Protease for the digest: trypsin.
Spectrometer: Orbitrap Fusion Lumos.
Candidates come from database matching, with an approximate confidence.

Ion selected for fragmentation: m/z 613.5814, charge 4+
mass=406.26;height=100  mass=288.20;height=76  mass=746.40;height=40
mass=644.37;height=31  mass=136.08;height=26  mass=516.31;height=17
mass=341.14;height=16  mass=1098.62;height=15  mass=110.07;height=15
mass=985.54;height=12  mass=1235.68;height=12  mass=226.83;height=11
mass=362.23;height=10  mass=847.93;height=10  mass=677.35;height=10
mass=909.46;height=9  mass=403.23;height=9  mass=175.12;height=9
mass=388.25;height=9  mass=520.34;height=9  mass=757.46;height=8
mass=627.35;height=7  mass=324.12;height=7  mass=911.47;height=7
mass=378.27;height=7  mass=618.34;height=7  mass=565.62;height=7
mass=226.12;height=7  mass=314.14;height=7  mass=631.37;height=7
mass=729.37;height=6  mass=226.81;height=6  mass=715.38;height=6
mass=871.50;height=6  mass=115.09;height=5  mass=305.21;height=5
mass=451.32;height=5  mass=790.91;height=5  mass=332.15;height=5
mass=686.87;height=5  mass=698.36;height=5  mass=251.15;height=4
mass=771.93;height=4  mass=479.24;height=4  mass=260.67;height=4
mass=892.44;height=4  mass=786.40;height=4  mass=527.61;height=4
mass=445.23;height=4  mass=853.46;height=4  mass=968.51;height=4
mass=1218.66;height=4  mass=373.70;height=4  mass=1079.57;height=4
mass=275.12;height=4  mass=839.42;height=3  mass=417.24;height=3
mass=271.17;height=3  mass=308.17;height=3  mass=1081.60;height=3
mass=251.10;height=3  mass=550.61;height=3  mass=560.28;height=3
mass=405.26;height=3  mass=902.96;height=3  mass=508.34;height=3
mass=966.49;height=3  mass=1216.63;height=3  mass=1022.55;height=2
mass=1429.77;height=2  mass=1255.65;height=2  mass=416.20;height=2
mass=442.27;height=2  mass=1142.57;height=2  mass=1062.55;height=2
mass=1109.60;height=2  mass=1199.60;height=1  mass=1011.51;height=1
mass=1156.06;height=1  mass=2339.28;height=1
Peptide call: (+304.21)-TPQDYIGHHLNNLQLDLR
Estimated probability: 99%
Modifications: a TMTpro tag on the N-terminus; Molecular formula: C102[13C]7H172N30[15N]2O32; Monoisotopic mass: 2450.2991 Da; Precursor mass error: -1.1 ppm; Intensity explained: 82%; Cleavages seen: 16 of 17; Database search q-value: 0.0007; Neutral mass: 2450.296 Da; Peptide ends: one end was not made by the enzyme
Fragment annotation: b1+ (406.26), y2+ (288.20), b4+ (746.40), y5+ (644.37), Y immonium (136.08), y4+ (516.31), int PQD (341.14), y9+ (1098.62), H immonium (110.07), y8+ (985.54), y10+ (1235.68), b12++ (847.93), b9++ (677.35), b5+ (909.46), y3+ (403.23), y1+ (175.12), y6+ (757.46), y5-NH3+ (627.35), a1+ (378.27), y10++ (618.34), b12+++ (565.62), int PQ (226.12), b3+ (631.37), b4-NH3+ (729.37), y12++ (715.38), y7+ (871.50), intact tag (305.21), b11++ (790.91), int GHH (332.15), y11++ (686.87), int HL (251.15), y13++ (771.93), int HLNN (479.24), b5-NH3+ (892.44), b11+++ (527.61), int IGHH (445.23), y14++ (853.46), b14++ (968.51), y10-NH3+ (1218.66), b7+ (1079.57), int HH (275.12), b12-NH3++ (839.42), y2-NH3+ (271.17), int IGH (308.17), y9-NH3+ (1081.60), y16-NH3++ (966.49), b8+ (1216.63), b6+ (1022.55), y12+ (1429.77), b7-NH3+ (1062.55), b8-NH3+ (1199.60)